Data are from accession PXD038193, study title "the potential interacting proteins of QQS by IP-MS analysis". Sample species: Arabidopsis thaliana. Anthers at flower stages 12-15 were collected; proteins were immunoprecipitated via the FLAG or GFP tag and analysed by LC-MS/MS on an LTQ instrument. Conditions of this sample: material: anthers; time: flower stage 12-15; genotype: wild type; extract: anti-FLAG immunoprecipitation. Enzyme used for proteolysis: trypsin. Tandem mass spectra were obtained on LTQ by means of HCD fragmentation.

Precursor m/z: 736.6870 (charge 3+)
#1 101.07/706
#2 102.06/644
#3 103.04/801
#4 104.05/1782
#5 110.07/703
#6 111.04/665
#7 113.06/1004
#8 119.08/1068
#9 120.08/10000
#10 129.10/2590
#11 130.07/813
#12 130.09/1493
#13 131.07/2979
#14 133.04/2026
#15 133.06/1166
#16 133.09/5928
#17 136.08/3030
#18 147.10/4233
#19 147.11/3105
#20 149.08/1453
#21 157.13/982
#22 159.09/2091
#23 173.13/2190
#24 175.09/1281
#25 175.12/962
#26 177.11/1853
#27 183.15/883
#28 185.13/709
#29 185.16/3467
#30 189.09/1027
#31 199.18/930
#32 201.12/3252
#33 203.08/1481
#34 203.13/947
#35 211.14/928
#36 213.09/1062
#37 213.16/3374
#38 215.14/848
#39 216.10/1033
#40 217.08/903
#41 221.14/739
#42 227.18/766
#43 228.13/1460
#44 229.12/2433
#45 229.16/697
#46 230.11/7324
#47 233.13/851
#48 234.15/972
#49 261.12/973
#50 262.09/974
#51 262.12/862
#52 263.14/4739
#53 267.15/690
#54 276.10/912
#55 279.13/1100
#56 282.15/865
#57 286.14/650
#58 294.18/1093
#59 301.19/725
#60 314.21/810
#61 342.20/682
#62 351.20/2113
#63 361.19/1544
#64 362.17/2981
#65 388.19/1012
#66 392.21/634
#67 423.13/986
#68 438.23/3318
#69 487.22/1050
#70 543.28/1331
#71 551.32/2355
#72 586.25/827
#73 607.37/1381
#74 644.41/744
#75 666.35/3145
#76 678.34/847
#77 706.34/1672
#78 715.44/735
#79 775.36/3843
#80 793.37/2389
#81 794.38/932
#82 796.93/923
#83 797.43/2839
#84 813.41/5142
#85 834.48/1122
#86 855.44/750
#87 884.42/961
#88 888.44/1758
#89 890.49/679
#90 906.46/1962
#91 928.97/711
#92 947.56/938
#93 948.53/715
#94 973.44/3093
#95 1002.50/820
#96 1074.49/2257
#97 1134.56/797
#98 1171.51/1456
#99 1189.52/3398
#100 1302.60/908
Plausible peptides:
* YPTTSGVSILDTC(+57.02)FDLSGFK | secure, 99%
Modified residues: carbamidomethylation on C13
Theoretical neutral mass: 2207.0456 Da
Error: -2.9 ppm
Explained intensity: 43%
Bonds covered: 15 of 19
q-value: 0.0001
Precursor neutral mass: 2207.039 Da
Residues whose order the peaks leave open: Y1-P2, T4-V7
Fragment assignments:
- 147.11: y_1
- 294.18: y_2
- 351.20: y_3
- 438.23: y_4
- 551.32: y_5
- 666.35: y_6
- 813.41: y_7
- 973.44: y_8
- 487.22: y_8^2
- 1074.49: y_9
- 1189.52: y_10
- 1302.60: y_11
- 261.12: b_2
- 362.17: b_3
- 706.34: b_7
- 793.37: b_8
- 906.46: b_9
- 1134.56: b_11
- 129.10: y_1-18
- 130.09: y_1-17
- 1171.51: y_10-18
- 775.36: b_8-18
- 888.44: b_9-18
- 233.13: a_2
- 678.34: a_7
- 314.21: SIL internal
- 342.20: ILD internal
- 423.13: C(+57.02)FD internal
- 543.28: PTTSGV internal
- 120.08: immonium F
- 133.04: immonium C(cam)
- 136.08: immonium Y